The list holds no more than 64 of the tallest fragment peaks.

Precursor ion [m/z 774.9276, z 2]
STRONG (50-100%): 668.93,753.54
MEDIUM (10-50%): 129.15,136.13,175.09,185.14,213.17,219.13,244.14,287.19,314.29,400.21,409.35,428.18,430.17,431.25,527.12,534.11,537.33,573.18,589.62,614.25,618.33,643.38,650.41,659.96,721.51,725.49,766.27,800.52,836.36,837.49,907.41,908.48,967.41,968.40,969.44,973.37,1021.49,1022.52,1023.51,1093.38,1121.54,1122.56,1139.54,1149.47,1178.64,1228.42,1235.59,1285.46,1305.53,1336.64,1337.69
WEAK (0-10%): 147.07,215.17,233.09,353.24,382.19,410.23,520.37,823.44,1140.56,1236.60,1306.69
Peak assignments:
  147.07 y1
  244.14 y2
  400.21 y3
  537.33 y4
  650.41 y5
  721.51 y6
  836.36 y7
  907.41 y8
  1022.52 y9
  1121.54 y10
  1178.64 y11
  1235.59 y12
  618.33 y12²⁺
  1336.64 y13
  668.93 y13²⁺
  725.49 y14²⁺
  213.17 b2
  314.29 b3
  428.18 b5
  527.12 b6
  1149.47 b12
  1305.53 b13
  129.15 y1-H2O
  382.19 y3-H2O
  353.24 b4-H2O
  185.14 a2
  766.27 p-H2O²⁺
  837.49 y7 13C
  908.48 y8 13C
  1023.51 y9 13C
  1236.60 y12 13C
  1306.69 b13 13C
  1337.69 y13 13C
ID: VLTGGVDAN[+0.9840]ALHRPK
Probability correct: 0.98
Monoisotopic mass: 1547.8420 Da
Precursor mass error: -0.9 ppm
Explained intensity: 62%
Bonds covered: 14 of 14
Measured neutral mass: 1547.841 Da

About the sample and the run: Digestion was done with trypsin. Acquired on Orbitrap Fusion with HCD. Fragment tolerance: 0.5 m/z.